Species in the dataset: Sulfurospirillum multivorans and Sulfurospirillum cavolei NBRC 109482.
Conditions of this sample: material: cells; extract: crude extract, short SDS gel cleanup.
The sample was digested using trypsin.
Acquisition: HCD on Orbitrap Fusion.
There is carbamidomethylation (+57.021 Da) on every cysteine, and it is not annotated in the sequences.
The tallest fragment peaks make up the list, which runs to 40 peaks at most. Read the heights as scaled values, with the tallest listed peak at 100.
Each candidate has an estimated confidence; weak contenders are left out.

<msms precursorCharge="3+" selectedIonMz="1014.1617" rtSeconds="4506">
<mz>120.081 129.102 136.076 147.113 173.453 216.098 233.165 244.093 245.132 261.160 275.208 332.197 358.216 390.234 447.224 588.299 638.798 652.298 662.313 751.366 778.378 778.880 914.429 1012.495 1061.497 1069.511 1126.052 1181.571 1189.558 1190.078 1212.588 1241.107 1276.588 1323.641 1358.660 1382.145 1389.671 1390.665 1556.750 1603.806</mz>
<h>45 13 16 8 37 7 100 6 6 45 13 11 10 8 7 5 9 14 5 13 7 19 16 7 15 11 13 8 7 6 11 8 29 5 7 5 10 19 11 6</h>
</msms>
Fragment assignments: y1 at 147.113; y2 at 275.208; y3 at 390.234; y5 at 652.298; y6 at 751.366; y7 at 914.429; y8 at 1061.497; y9 at 1189.558; y10 at 1276.588; y10²⁺ at 638.798; y11 at 1389.671; y13 at 1603.806; y17²⁺ at 1069.511; y18²⁺ at 1126.052; y19²⁺ at 1190.078; y23²⁺ at 1390.665; b2 at 261.160; b3 at 332.197; b4 at 447.224; b6 at 662.313; y1-H2O at 129.102; y5-CH4SO at 588.299; y10-CH4SO at 1212.588; y19-NH3²⁺ at 1181.571; y23-CH4SO²⁺ at 1358.660; y23-NH3²⁺ at 1382.145; a2 at 233.165; internal NT at 216.098; internal DQ at 244.093; imm(F) at 120.081; imm(Y) at 136.076
Best candidate: FIADNTQLDQQYTLLSQFYVM[+15.9949]DDKK, confident
Modifications: oxidation on M21
Elemental formula: C136H206N32O45S
Monoisotopic mass: 3039.4536 Da
Explained intensity: 82%
Neutral mass: 3039.463 Da